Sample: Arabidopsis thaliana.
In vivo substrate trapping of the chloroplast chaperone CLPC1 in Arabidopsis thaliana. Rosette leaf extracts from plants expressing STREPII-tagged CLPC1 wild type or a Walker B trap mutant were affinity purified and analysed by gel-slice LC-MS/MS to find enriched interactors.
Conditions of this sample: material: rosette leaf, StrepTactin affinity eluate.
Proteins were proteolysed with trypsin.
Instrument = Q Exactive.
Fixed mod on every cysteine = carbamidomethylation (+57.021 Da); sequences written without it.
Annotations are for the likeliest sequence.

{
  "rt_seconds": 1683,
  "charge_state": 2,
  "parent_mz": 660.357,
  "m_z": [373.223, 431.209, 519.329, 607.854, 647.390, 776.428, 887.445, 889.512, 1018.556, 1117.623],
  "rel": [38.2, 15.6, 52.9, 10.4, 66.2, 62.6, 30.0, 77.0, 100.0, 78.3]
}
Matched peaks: {"1018.56": "y(9)", "1117.62": "y(10)", "889.51": "y(8)", "647.39": "y(6)", "776.43": "y(7)", "519.33": "y(4)", "373.22": "int. PFK"}
Candidate sequences:
1. AMVELEGAPFKK, confident
Monoisotopic mass: 1318.6955 Da
Matched intensity: 89%
Bond coverage: 6 of 11
Neutral mass: 1318.699 Da
Stretches of unproven order: A1-M2, G7-A8, P9-K12